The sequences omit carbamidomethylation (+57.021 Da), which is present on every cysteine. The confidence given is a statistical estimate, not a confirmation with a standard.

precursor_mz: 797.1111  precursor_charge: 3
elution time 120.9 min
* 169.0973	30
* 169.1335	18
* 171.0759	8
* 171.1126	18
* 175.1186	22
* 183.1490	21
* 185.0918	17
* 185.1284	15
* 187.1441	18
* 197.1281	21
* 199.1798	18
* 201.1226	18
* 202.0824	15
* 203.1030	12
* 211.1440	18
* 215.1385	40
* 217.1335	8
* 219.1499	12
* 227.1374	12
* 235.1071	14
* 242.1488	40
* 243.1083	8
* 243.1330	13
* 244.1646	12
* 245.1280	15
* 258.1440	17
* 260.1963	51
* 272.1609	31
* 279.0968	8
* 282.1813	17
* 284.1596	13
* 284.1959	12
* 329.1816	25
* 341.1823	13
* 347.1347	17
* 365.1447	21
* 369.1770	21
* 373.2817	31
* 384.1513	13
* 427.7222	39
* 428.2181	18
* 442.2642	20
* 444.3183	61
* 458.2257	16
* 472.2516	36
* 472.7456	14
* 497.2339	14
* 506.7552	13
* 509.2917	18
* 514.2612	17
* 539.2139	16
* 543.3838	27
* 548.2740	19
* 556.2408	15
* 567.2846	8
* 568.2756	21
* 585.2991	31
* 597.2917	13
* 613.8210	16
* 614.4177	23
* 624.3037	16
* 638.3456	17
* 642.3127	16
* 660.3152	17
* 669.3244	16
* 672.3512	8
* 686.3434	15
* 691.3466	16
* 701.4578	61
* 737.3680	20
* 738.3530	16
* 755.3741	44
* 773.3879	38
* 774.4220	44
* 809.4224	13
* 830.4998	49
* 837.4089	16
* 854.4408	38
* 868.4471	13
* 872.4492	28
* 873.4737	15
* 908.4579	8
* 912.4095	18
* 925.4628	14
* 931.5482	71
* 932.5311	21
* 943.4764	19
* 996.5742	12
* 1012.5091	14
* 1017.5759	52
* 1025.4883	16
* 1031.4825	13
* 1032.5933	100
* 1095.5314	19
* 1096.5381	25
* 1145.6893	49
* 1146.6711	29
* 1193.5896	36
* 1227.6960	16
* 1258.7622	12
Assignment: SALQNATSVASTLLTTESAVAIIK, probability 99%
Mods: none | Formula: C103H181N27O37 | Precursor mass error: +0.1 ppm | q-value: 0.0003 | Order not shown by the fragments: S1-L3, Q4-N5, S11-T12, I23-K24
Annotated peaks: 260.1963 = y2, 373.2817 = y3, 187.1441 = y3 2+, 444.3183 = y4, 543.3838 = y5, 614.4177 = y6, 701.4578 = y7, 830.4998 = y8, 931.5482 = y9, 1032.5933 = y10, 1145.6893 = y11, 1258.7622 = y12, 272.1609 = b3, 514.2612 = b5, 585.2991 = b6, 686.3434 = b7, 773.3879 = b8, 872.4492 = b9, 943.4764 = b10, 497.2339 = b5-NH3, 567.2846 = b6-H2O, 568.2756 = b6-NH3, 669.3244 = b7-NH3, 755.3741 = b8-H2O, 854.4408 = b9-H2O, 925.4628 = b10-H2O, 1012.5091 = b11-H2O, 244.1646 = a3, 171.1126 = VA internal, 185.0918 = TT-H2O internal, 185.1284 = AL internal, 197.1281 = TL-H2O internal, 203.1030 = TT internal, 215.1385 = TL internal, 242.1488 = LQ internal, 243.1083 = QN internal, 258.1440 = SVA internal, 284.1959 = VAI internal, 329.1816 = SAVA internal

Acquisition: Multi-omics study (metagenomics, metatranscriptomics, metabolomics and metaproteomics) of fecal microbiomes from people with Parkinson's disease, people with idiopathic REM sleep behaviour disorder (a prodrome of Parkinson's disease) and healthy controls. These runs are label-free metaproteomics of stool samples, aimed at functional differences of the gut microbiome between the groups. Recorded for this sample: organism: human gut metagenome; material: feces. Proteolysis was carried out with trypsin. Spectra from Q Exactive HF.